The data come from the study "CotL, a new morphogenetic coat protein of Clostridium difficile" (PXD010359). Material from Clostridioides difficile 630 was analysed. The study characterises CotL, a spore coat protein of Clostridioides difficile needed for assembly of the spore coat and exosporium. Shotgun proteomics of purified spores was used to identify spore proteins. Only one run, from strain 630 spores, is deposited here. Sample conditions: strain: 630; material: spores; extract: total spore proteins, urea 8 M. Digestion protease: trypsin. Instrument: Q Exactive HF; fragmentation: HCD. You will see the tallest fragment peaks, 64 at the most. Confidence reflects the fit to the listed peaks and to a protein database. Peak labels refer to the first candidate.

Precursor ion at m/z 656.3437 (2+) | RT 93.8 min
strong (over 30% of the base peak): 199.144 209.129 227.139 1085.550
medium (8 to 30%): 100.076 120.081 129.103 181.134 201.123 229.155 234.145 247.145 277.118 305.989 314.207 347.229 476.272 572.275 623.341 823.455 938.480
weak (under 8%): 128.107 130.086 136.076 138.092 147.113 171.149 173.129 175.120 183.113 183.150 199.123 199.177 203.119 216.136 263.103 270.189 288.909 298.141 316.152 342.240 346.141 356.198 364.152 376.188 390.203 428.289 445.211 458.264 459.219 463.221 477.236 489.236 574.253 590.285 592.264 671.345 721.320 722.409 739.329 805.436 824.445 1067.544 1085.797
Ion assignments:
mz,ion
147.113,y1 +K
234.145,y2 +S
347.229,y3 +L
476.272,y4 +E
623.341,y5 +F
722.409,y6 +V
823.455,y7 +T
938.480,y8 +D
1085.550,y9 +F
227.139,b2 +(+26.02)-VT
489.236,b4 +FD
590.285,b5 +T
129.103,y1-H2O
130.086,y1-NH3
216.136,y2-H2O
458.264,y4-H2O
1067.544,y9-H2O
209.129,b2-H2O
356.198,b3-H2O
572.275,b5-H2O
671.345,b6-H2O
199.144,a2
173.129,int TV-CO
183.113,int TV-H2O
201.123,int TV
247.145,int VF
263.103,int FD
277.118,int FE
298.141,int DTV-H2O
316.152,int DTV
346.141,int TFD-H2O
364.152,int TFD
376.188,int VFE
390.203,int FEL
463.221,int FDTV
477.236,int TVFE
120.081,immonium F
Putative peptide: (+26.02)-VTFDTVFELSK (80%) / other (20%)